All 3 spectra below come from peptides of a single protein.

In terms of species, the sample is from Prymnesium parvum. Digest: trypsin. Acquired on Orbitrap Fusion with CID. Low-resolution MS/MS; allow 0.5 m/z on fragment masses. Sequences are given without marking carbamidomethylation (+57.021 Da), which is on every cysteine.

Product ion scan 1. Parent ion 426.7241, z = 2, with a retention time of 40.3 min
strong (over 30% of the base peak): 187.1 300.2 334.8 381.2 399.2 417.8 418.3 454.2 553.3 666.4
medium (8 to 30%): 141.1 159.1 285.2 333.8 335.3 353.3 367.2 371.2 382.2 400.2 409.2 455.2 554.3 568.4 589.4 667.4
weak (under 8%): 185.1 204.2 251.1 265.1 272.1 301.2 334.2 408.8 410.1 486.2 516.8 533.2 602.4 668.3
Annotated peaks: 204.2 = y2, 367.2 = y3, 454.2 = y4, 553.3 = y5, 666.4 = y6, 333.8 = y6^2+, 187.1 = b2, 300.2 = b3, 399.2 = b4, 486.2 = b5, 381.2 = b4-H2O, 159.1 = a2, 272.1 = a3, 371.2 = a4, 417.8 = precursor-H2O^2+, 382.2 = b4-H2O isotope, 400.2 = b4 isotope, 455.2 = y4 isotope, 667.4 = y6 isotope
Hits:
- ADLVSYGK	99%

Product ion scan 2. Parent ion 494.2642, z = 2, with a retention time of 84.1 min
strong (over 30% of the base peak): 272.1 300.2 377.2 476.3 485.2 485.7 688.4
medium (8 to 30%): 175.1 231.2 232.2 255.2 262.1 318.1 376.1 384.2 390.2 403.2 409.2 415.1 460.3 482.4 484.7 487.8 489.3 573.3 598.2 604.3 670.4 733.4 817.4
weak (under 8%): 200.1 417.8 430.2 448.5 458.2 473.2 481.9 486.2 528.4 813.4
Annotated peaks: 175.1 = y1, 403.2 = y3, 460.3 = y4, 573.3 = y5, 688.4 = y6, 300.2 = b2, 415.1 = b3, 528.4 = b4, 813.4 = b7, 272.1 = a2, 485.7 = precursor-H2O^2+
Hits:
- WLDLGVER	99%

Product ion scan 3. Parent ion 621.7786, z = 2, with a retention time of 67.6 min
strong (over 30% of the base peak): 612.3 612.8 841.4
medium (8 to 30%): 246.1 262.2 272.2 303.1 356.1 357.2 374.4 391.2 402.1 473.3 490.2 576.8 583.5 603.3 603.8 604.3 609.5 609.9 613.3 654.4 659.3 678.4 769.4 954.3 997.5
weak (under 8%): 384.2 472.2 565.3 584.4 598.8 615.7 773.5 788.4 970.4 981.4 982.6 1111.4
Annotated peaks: 262.2 = y2, 391.2 = y3, 678.4 = y5, 841.4 = y6, 997.5 = y8, 1111.4 = y9, 246.1 = b2, 303.1 = b3, 402.1 = b4, 565.3 = b5, 981.4 = b8, 490.2 = y8-H2O^2+, 384.2 = b4-H2O, 612.8 = precursor-H2O^2+
Hits:
- MNGVYTWESR	99%

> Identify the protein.
PKZILLA-2 giant polyketide synthase (PKZILLA-2, A0AB34JL72).